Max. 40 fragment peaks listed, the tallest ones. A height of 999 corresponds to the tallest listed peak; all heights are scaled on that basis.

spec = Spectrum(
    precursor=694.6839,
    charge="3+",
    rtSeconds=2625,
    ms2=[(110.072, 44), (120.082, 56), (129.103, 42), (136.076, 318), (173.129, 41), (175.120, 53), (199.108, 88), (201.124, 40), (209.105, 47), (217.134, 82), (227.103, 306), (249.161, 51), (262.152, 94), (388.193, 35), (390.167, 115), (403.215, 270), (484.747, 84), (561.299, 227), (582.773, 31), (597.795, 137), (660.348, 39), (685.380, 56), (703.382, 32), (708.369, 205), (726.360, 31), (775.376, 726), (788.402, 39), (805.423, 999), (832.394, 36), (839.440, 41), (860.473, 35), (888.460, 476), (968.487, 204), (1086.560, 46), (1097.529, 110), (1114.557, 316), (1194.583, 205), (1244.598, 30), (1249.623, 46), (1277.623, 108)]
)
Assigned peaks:
imm(F)	120.082
imm(Y)	136.076
y(1)	175.120
internal PE-CO	199.108
internal PE	227.103
y(2)	262.152
internal PEY	390.167
y(7)++	403.215
y(8)++	484.747
y(5)	561.299
y(10)++	597.795
y(6)	708.369
y(7)-NH3	788.402
y(7)	805.423
y(8)	968.487
y(9)	1097.529
y(10)	1194.583
Assignment: (ac)-GKEGFVDLPEYPFGLESR
Conf.: firm
Modifications: acetylation on the N-terminus
Species: Homo sapiens

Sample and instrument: Sampled organism(s): Homo sapiens. Ion dissociation was performed by HCD.